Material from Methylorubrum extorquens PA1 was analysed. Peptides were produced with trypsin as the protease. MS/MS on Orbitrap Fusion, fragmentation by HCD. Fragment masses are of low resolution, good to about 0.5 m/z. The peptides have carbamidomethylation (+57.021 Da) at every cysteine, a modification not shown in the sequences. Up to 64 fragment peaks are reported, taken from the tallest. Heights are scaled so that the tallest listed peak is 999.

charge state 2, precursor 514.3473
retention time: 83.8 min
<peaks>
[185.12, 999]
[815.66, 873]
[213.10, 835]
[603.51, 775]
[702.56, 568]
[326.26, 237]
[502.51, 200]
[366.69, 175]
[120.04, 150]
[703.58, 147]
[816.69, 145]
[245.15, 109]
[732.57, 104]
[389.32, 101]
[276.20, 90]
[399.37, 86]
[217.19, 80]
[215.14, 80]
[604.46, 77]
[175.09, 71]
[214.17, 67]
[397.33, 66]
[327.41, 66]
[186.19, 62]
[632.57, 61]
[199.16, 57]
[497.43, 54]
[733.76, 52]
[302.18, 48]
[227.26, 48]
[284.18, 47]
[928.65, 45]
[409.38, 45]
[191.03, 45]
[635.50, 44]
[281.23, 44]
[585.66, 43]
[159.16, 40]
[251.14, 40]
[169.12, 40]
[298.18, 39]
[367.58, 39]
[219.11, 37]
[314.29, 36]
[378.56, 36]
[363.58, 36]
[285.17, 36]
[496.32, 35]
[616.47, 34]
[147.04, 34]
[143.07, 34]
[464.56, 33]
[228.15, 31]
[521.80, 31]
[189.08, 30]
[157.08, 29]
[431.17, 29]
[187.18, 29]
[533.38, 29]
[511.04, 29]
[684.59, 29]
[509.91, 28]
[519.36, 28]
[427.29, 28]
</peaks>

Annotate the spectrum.
y1-H2O	157.08
y1	175.09
a2	185.12
b2	213.10
y2	276.20
b3	326.26
y3	389.32
y7-H2O++	399.37
y4	502.51
y5	603.51
y5 isotope	604.46
y6-H2O	684.59
y6	702.56
y6 isotope	703.58
y7	815.66
y7 isotope	816.69
y8	928.65

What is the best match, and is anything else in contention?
{"VLLVTLLTR": 0.99}

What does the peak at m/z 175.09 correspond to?
m/z 175.09 is y1: the last residue (R), charge 1+.

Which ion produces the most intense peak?
At m/z 185.12 the ion is a2, which denotes the first 2 residues (VL), charge 1+, minus CO.

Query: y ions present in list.
y1, y2, y3, y4, y5, y6, y7 and y8.